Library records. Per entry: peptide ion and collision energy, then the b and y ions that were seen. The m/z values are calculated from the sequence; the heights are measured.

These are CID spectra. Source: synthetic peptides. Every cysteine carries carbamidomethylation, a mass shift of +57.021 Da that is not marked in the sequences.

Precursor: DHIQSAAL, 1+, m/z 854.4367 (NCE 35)
253.0931[3] b2+,361.2082[1] y4+,366.1772[11] b3+,489.2667[4] y5+,494.2358[15] b4+
581.2678[9] b5+,602.3508[6] y6+,652.3049[32] b6+,723.3420[100] b7+,739.4097[4] y7+

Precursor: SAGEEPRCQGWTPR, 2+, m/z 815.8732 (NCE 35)
272.1717[4] y2+,345.1405[1] b4+,364.1721[1] b7++,373.2194[5] y3+,444.1874[1] b8++
452.7083[1] y7++,474.1831[1] b5+,508.2167[1] b9++,536.7275[1] b10++,559.2987[4] y4+
571.2358[6] b6+,579.2853[100] y9++,616.3202[8] y5+,643.8066[17] y10++,680.2910[3] b12++
708.3279[2] y11++,727.3369[7] b7+,728.8173[3] b13++,736.8386[4] y12++,744.3787[5] y6+
772.3572[13] y13++,887.3676[4] b8+,904.4094[9] y7+,1015.4261[3] b9+,1072.4476[2] b10+
1157.5632[1] y9+,1258.5270[6] b11+,1286.6058[1] y10+,1359.5746[8] b12+,1415.6484[1] y11+
1456.6274[2] b13+,1472.6699[1] y12+

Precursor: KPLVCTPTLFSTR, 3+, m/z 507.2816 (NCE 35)
170.1232[1] b3++,175.1190[13] y1+,182.1030[1] y3++,226.1550[10] b2+,255.6372[34] y4++
276.1666[18] y2+,299.6727[11] b5++,312.1792[34] y5++,339.2391[11] b3+,350.1965[33] b6++
363.1987[98] y3+,398.7229[8] b7++,411.2294[100] y7++,438.3075[47] b4+,449.2468[74] b8++
461.7533[30] y8++,510.2671[42] y4+,541.7686[14] y9++,579.3230[61] b10++,591.3028[5] y10++
598.3381[25] b5+,623.3511[75] y5+,647.8448[20] y11++,673.3629[6] b12++,696.3712[7] y12++
699.3858[99] b6+,724.3988[18] y6+,796.4386[3] b7+,821.4516[40] y7+,897.4863[20] b8+
922.4993[2] y8+,1010.5703[12] b9+,1082.5299[1] y9+,1244.6708[1] b11+

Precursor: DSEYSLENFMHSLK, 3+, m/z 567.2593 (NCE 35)
203.0663[5] b2+,260.1969[3] y2+,308.1678[2] y5++,332.1089[5] b3+,347.2289[2] y3+
381.7020[4] y6++,438.7234[6] y7++,484.2878[6] y4+,495.1722[9] b4+,503.2448[9] y8++
559.7868[22] y9++,582.2042[2] b5+,603.3028[32] y10++,615.3283[8] y5+,677.2744[5] b11++
684.8345[100] y11++,695.2883[4] b6+,720.7905[12] b12++,749.3558[74] y12++,762.3967[2] y6+
777.3325[9] b13++,792.8718[4] y13++,824.3309[4] b7+,876.4396[3] y7+,938.3738[2] b8+
1005.4822[3] y8+,1085.4421[1] b9+,1118.5663[1] y9+,1205.5983[1] y10+

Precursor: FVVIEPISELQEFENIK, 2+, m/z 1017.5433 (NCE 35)
346.2125[6] b3+,374.2398[2] y3+,459.2966[5] b4+,503.2824[6] y4+,588.3392[18] b5+
618.8090[1] y10++,650.3508[7] y5+,675.3510[1] y11++,685.3920[1] b6+,723.8774[15] y12++
779.3934[11] y6+,788.3987[3] y13++,798.4760[7] b7+,844.9407[8] y14++,885.5081[5] b8+
894.4749[14] y15++,907.4520[9] y7+,944.0091[1] y16++,1020.5360[1] y8+,1127.6346[6] b10+
1149.5786[8] y9+,1236.6107[16] y10+,1255.6932[5] b11+,1349.6947[2] y11+,1384.7358[4] b12+
1446.7474[100] y12+,1531.8043[3] b13+,1575.7900[25] y13+,1660.8469[3] b14+,1688.8741[6] y14+
1774.8898[1] b15+,1787.9425[1] y15+,1887.9739[3] b16+

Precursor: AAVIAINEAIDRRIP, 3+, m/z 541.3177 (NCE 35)
193.1315[1] y3++,229.1547[1] y2+,242.1499[33] b3+,328.6956[3] y5++,355.2340[21] b4+
385.2376[12] y6++,385.2558[12] y3+,420.7561[4] y7++,426.2711[26] b5+,485.2774[5] y8++
539.3552[1] b6+,541.3569[1] y4+,542.2989[1] y9++,619.3486[1] b12++,653.3981[1] b7+
656.3839[1] y5+,697.3992[1] b13++,740.4357[100] y13++,753.9412[4] b14++,769.4679[1] y6+
775.9543[3] y14++,782.4407[1] b8+,840.5050[1] y7+,853.4778[2] b9+,966.5618[1] b10+
969.5476[1] y8+,1081.5887[1] b11+,1083.5906[1] y9+